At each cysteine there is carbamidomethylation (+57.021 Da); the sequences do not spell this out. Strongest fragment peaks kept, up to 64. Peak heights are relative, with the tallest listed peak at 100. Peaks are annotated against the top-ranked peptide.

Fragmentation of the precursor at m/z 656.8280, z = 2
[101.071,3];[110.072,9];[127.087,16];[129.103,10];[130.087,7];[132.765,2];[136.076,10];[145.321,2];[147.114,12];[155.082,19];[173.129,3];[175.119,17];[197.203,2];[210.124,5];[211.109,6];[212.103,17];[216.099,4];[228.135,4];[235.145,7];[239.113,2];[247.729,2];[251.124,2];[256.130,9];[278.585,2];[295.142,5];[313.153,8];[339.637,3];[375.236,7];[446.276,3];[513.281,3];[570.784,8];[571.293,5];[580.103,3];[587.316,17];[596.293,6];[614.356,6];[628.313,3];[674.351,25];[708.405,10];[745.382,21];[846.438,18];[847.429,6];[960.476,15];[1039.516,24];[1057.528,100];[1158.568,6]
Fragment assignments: a2+ 127.087 | b2+ 155.082 | y1+ 175.119 | internal PN 212.103 | internal NT 216.099 | a3+ 228.135 | b3+ 256.130 | internal TPN-H2O 295.142 | internal TPN 313.153 | y3+ 375.236 | y11-H2O++ 570.784 | y5+ 587.316 | y12++ 628.313 | y6+ 674.351 | y7+ 745.382 | y8+ 846.438 | y9+ 960.476 | y10-H2O+ 1039.516 | y10+ 1057.528 | y11+ 1158.568
Likeliest peptide: GPTPNTASPDTVR - 0.99
Calculated mass: 1311.6419 Da
Intensity explained: 72%
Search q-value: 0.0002
Precursor neutral mass: 1311.641 Da

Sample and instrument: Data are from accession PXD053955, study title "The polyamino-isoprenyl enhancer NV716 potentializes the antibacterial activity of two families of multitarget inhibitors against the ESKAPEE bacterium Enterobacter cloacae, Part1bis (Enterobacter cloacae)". The sample was taken from Enterobacter cloacae. The peptides result from digestion with trypsin. Instrument of acquisition: Q Exactive Plus. The software merged each recognised isotope cluster into one peak at charge 1.